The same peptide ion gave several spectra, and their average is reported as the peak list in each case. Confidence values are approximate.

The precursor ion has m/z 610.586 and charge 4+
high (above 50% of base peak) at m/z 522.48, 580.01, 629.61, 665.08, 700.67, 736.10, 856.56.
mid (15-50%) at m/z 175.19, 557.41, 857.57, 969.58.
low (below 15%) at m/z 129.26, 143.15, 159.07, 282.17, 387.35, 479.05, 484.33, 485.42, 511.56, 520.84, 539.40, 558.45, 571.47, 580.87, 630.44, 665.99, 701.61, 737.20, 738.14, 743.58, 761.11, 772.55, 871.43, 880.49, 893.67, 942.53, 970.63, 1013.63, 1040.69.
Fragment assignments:
m/z 175.19: y1
m/z 387.35: y3
m/z 630.44: y6
m/z 743.58: y7
m/z 479.05: y9++
m/z 522.48: y10++
m/z 580.01: y11++
m/z 629.61: y12++
m/z 665.08: y13++
m/z 700.67: y14++
m/z 736.10: y15++
m/z 893.67: y18++
m/z 557.41: b5
m/z 856.56: b8
m/z 1040.69: b10
m/z 520.84: b10++
m/z 484.33: y4-H2O
m/z 539.40: b5-H2O
m/z 485.42: b9++ or y4-NH3
m/z 969.58: b9 or b20++
m/z 558.45: b5 isotope
m/z 857.57: b8 isotope
Sequences that fit:
* KLDSLPSDLAAAVDSGRIGADIVR | confident, 99%
Mods: none
Calculated monoisotopic mass: 2438.3129 Da
Residues the ladder does not order: K1-L5, S7-D8, G16-R17, G19-D21, I22-V23

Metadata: This sample is of Zea mays origin. MS2 fragmentation method: HCD. Fragments were measured at unit resolution, so match them within 0.5 m/z.